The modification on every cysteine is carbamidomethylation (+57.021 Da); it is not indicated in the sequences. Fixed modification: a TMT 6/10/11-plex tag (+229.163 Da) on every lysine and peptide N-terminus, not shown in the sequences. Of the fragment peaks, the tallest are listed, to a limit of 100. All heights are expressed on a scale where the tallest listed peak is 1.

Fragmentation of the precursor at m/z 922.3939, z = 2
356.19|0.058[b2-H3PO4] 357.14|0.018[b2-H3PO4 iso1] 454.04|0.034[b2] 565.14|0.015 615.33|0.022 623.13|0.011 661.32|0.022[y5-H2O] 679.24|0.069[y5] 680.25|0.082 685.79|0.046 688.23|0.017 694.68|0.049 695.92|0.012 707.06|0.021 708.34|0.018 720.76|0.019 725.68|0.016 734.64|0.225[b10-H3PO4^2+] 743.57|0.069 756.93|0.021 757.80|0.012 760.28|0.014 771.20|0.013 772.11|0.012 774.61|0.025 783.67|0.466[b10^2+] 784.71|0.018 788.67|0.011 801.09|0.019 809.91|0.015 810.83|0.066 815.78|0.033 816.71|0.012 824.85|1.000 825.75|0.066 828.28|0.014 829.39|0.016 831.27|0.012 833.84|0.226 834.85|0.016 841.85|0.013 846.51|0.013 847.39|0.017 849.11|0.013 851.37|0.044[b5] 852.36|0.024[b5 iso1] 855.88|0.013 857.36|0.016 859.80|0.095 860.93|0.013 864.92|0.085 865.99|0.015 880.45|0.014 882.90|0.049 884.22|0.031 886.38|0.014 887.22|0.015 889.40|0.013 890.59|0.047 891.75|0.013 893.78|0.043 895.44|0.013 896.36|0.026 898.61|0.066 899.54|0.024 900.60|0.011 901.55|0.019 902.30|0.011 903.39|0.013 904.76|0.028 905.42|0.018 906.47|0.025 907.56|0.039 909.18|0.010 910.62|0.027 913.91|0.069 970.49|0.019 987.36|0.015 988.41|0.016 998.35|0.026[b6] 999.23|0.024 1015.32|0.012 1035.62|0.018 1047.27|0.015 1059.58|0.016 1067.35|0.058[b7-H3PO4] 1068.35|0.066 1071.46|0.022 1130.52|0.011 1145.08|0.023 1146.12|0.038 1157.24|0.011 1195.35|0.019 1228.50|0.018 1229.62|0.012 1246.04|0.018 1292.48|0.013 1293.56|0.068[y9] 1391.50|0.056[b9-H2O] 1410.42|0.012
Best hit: GS(ph)PHYFS(ph)PFRPY
Confidence: 99%
Mods: phosphorylation on S2 and phosphorylation on S7; Mass error: -0.1 ppm; Backbone bonds with an ion: 6 of 11; Protein: Serine/arginine-rich splicing factor 9 (SRSF9, Q13242); Location: 210-221; Protein's organism: Homo sapiens; Neutral mass: 1842.773 Da

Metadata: This one is from Homo sapiens. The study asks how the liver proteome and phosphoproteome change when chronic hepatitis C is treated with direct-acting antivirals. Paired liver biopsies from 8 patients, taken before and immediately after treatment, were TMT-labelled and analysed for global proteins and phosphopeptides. The sample: material: liver biopsy; clinical group: chronic hepatitis C virus infection; treatment: before and after direct-acting antiviral therapy mixed in TMT plex. What were the spectra measured on? Orbitrap Fusion. Fragments were measured at unit resolution, so match them within 0.5 m/z.